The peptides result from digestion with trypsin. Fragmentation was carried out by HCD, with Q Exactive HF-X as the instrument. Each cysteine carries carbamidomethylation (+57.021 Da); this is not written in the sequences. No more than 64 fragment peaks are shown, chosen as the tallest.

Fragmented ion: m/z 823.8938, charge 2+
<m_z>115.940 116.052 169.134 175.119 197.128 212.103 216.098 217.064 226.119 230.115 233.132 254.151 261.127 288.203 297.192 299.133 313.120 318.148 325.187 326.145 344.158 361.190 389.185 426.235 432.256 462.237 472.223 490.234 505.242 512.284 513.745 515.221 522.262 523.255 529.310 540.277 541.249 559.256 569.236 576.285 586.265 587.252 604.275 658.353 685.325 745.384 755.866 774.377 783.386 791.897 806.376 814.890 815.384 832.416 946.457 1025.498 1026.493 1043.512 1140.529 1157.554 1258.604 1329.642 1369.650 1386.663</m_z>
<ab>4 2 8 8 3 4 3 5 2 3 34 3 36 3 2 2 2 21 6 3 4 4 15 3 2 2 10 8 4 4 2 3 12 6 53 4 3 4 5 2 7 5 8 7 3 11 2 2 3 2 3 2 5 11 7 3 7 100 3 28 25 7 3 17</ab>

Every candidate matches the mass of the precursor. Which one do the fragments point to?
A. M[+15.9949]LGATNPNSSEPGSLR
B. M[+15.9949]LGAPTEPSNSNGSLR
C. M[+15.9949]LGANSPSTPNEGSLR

M[+15.9949]LGATNPNSSEPGSLR, listed as A.

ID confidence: 0.99
Identified fragments:
  175.119 y1
  197.128 b2-CH4SO
  212.103 internal-NP
  216.098 internal-TN
  230.115 internal-GAT
  233.132 a2
  254.151 b3-CH4SO
  261.127 b2
  288.203 y2
  299.133 internal-PNS
  318.148 b3
  325.187 b4-CH4SO
  326.145 internal-NPN
  344.158 internal-GATN
  361.190 a4
  389.185 b4
  426.235 b5-CH4SO
  432.256 y4
  462.237 a5
  472.223 b5-H2O
  490.234 b5
  512.284 y5-NH3
  513.745 y10-NH3 2+
  522.262 y10 2+
  529.310 y5
  540.277 b6-CH4SO
  576.285 a6
  586.265 b6-H2O
  587.252 b6-NH3
  604.275 b6
  658.353 y6
  685.325 y14-NH3 2+
  745.384 y7
  791.897 precursor-CH4SO 2+
  814.890 precursor-H2O 2+
  832.416 y8
  946.457 y9
  1025.498 y10-H2O
  1026.493 y10-NH3
  1043.512 y10
  1140.529 y11-NH3
  1157.554 y11
  1258.604 y12
  1329.642 y13
  1386.663 y14